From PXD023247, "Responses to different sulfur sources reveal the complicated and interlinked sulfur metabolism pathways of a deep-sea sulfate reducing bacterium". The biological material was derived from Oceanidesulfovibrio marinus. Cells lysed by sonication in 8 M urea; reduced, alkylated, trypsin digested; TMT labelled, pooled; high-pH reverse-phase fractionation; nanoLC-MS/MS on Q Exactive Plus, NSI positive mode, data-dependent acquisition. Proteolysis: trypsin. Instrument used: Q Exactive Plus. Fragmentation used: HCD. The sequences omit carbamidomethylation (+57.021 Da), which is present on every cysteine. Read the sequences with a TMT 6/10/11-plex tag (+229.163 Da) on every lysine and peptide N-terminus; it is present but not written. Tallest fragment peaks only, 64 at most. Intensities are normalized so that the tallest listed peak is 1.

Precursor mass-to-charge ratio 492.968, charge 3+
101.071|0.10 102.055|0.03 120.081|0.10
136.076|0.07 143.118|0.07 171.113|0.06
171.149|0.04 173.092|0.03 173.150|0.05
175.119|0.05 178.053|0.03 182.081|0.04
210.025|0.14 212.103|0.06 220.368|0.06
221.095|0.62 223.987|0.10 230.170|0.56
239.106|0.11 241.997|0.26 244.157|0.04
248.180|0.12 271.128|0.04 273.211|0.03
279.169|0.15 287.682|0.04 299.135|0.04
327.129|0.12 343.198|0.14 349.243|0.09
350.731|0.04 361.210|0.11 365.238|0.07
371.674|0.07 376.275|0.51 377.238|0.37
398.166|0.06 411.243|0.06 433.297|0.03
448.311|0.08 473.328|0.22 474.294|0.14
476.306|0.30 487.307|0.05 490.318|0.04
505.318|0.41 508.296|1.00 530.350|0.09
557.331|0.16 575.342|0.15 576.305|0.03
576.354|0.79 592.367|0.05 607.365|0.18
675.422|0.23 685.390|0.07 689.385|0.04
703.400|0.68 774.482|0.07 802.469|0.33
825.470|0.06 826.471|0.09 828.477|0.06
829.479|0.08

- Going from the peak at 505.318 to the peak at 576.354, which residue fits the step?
  The match is alanine (A): gap 71.036, residue mass 71.037.

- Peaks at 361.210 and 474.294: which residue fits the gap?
  The spacing comes out at 113.084. That corresponds to leucine or isoleucine (L/I), residue mass 113.084.

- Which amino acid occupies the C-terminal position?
  Lysine (K).

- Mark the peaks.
  376.275: y1
505.318: y2
576.354: y3
675.422: y4
361.210: b1
474.294: b2
575.342: b3
703.400: b4
802.469: b5
487.307: y2-H2O
244.157: y2-H2O++
557.331: b3-H2O
685.390: b4-H2O
343.198: internal LTQ
101.071: immonium Q
102.055: immonium E
230.170: tag ion

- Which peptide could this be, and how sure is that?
  MLTQVVAEK
Estimated probability: 99%
Other candidates: none